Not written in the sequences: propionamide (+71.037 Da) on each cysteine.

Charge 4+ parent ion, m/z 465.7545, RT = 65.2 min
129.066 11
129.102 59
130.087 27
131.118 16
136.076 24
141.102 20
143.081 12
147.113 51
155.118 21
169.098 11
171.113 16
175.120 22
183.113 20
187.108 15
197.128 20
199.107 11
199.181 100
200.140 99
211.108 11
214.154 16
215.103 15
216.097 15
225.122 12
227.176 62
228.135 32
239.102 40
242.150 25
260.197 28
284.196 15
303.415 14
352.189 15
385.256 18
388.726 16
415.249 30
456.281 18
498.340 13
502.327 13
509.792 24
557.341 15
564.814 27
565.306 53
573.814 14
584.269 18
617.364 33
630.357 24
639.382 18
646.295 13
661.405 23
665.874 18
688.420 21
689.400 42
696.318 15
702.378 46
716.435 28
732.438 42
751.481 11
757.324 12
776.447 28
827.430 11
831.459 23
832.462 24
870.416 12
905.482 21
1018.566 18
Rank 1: NLNTSALQLEHEHLIK (near certain, 99%)
Modified residues: none
Formula: C81H134N24O26
Calculated monoisotopic mass: 1858.9901 Da
Explained intensity: 37%
Cleavages seen: 10 of 15
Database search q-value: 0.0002
Organism: Homo sapiens
Precursor neutral mass: 1858.989 Da
Fragment assignments:
129.102	y1-H2O
130.087	y1-NH3
147.113	y1
200.140	a2
211.108	b2-NH3
228.135	b2
260.197	y2
388.726	y6^2
509.792	y8^2
564.814	y9-H2O^2
565.306	y9-NH3^2
573.814	y9^2
584.269	b6-NH3
630.357	y10^2
639.382	y5
665.874	y11^2
776.447	y6
905.482	y7
1018.566	y8

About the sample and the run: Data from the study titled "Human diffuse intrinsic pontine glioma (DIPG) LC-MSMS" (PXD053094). Sample organism: Homo sapiens. Experimental condition: material: anti-Flag immunoprecipitate from whole-cell lysate; extract: Flag affinity pull-down, SDS-PAGE gel bands. enzyme=trypsin. Acquisition details: instrument Q Exactive HF, fragmentation HCD.